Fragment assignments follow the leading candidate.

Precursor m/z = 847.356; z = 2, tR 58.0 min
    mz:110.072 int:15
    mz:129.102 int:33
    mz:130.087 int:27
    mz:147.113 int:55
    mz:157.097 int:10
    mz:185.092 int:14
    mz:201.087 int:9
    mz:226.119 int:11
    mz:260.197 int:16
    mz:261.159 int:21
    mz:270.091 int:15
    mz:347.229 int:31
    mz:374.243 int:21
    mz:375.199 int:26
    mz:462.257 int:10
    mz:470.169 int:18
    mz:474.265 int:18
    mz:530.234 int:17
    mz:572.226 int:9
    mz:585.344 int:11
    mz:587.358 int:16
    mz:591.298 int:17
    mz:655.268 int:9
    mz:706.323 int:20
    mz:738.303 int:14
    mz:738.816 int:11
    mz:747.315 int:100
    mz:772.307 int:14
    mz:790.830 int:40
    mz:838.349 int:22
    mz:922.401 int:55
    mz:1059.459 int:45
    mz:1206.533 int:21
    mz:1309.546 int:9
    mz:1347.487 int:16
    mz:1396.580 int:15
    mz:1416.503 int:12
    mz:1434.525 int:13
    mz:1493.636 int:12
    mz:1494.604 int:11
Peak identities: 147.113 [y1], 260.197 [y2], 347.229 [y3], 462.257 [y4], 591.298 [y5], 706.323 [y6], 922.401 [y8], 1059.459 [y9], 530.234 [y9^2], 1206.533 [y10], 1309.546 [y11], 655.268 [y11^2], 1396.580 [y12], 1493.636 [y13], 747.315 [y13^2], 790.830 [y14^2], 201.087 [b2], 772.307 [b7], 1347.487 [b12], 1434.525 [b13], 129.102 [y1-18], 130.087 [y1-17], 738.303 [y13-18^2], 470.169 [b5-18], 1416.503 [b13-18], 838.349 [precursor-18^2], 157.097 [internal-SP-28], 185.092 [internal-SP], 572.226 [internal-PSCFH], 110.072 [imm. H]
Peptide matches:
#1 (+42.01)-ASPSCFHSEDEDSLK: 99%
Matched intensity: 81%; Bonds covered: 13 of 14; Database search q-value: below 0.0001; Protein match: cAMP-dependent protein kinase type I-beta regulatory subunit (Prkar1b, P12849); Measured neutral mass: 1692.697 Da; Residues the ladder does not order: S8-E9

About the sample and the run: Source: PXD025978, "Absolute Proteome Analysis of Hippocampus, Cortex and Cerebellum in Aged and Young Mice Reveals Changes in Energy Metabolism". Sampled organism(s): Mus musculus. Sample conditions: strain: C57BL/10J; extract: SDS lysate, MED FASP LysC and trypsin digest. Enzyme: trypsin. Which instrument and fragmentation? Q Exactive HF and HCD.